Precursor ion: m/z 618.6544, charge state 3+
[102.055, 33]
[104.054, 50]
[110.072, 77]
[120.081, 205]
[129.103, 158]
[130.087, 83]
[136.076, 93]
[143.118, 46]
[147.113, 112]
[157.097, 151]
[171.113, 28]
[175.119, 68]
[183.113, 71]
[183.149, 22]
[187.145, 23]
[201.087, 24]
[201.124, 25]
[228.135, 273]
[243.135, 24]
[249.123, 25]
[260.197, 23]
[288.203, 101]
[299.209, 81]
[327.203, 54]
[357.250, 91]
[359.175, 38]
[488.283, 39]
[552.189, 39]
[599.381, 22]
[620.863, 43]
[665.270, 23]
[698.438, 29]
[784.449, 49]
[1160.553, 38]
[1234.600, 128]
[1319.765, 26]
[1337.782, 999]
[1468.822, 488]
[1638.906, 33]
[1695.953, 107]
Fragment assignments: 102.055 a1 | 104.054 Imm-M | 110.072 Imm-H | 120.081 Imm-F | 129.103 y1-H2O | 130.087 y1-NH3 | 147.113 y1 | 260.197 y2 | 357.250 y3 | 552.189 b5 | 599.381 y5 | 665.270 b6 | 698.438 y6
Best hit: EN(-nh3)GMHISKFEVLEPLK
Conf.: outside chance

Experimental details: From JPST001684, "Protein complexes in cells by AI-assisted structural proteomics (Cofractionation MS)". Sample organism: Bacillus subtilis subsp. subtilis str. 168. Conditions of this sample: strain: 168. Proteins were cut into peptides with trypsin. The mass spectrometer was Q Exactive.